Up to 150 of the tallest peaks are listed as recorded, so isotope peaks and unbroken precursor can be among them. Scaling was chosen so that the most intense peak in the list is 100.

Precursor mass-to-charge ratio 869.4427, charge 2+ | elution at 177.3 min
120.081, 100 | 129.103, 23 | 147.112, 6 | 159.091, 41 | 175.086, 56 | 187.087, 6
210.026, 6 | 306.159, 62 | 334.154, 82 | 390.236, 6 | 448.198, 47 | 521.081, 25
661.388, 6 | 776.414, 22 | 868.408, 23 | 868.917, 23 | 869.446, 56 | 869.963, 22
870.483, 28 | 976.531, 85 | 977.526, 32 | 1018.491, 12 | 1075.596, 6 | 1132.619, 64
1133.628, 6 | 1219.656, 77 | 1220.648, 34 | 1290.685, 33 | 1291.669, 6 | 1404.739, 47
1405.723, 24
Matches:
1. FWNASGVSIDASLSGVK - 0.99
Error: -1.4 ppm
Bond coverage: 10 of 16
Source protein: Paraquat-inducible protein B (PP_0599, Q88Q96)
Location: 218-234
Taxon: Pseudomonas putida
Order not shown by the fragments: F1-W2, S8-I9, A11-L13, S14-V16
Assigned peaks:
| m/z | ion |
|---|---|
| 120.081 | imm(F) |
| 976.531 | y10 |
| 334.154 | b2 |
| 1219.656 | y13 |
| 1132.619 | y12 |
| 306.159 | a2 |
| 869.446 | prec 2+ |
| 448.198 | b3 |
| 1404.739 | y15 |
| 159.091 | imm(W) |
| 1220.648 | y13 isotope |
| 1290.685 | y14 |
| 977.526 | y10 isotope |
| 129.103 | y1-H2O |
| 776.414 | y8 |
| 147.112 | y1 |
| 661.388 | y7 |
| 390.236 | y4 |
| 1133.628 | y12 isotope |
| 1075.596 | y11 |

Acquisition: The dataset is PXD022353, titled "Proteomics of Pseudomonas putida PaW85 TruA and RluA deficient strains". The sample was obtained from Pseudomonas putida KT2440. The study asks how loss of the tRNA pseudouridine synthases TruA or RluA changes the proteome of Pseudomonas putida, in relation to an elevated mutation frequency. Wild-type, truA deletion and rluA deletion strains were grown in three independent cultures each to mid-log phase and compared by label-free whole-cell proteomics. The peptides result from digestion with trypsin. Measurements were performed with LTQ Orbitrap XL as the instrument.